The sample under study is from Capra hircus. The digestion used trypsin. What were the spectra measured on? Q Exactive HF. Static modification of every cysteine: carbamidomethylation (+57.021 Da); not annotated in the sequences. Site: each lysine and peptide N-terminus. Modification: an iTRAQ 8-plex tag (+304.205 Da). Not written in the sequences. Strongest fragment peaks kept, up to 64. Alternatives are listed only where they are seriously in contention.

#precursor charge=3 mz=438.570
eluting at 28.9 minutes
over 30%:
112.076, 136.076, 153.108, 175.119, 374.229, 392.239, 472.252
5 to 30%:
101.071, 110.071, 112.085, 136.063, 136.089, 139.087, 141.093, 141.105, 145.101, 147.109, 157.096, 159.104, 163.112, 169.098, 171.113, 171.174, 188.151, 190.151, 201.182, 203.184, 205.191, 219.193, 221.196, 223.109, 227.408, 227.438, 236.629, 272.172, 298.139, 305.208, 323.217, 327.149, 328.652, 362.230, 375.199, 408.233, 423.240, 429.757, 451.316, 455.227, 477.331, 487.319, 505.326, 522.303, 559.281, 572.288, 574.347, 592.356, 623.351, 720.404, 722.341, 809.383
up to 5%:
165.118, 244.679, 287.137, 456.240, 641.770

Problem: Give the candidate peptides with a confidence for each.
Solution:
#1 SLSYSPAER, 99%

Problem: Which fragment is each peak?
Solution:
136.076	Y immonium
472.252	y4+
175.119	y1+
392.239	b1+
559.281	y5+
236.629	y4++
574.347	b3-H2O+
592.356	b3+
375.199	y3+
505.326	b2+
809.383	y7+
477.331	a2+
455.227	y4-NH3+
722.341	y6+
169.098	PA internal
487.319	b2-H2O+
298.139	PAE internal
112.085	R-NH3 immonium
287.137	y2-NH3+

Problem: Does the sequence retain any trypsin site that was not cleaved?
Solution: No missed cleavages.

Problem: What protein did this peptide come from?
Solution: Serine/arginine repetitive matrix 2 (SRRM2, A0A452E7K6), residues 2620 to 2628; number of other genes with the same peptide: 1.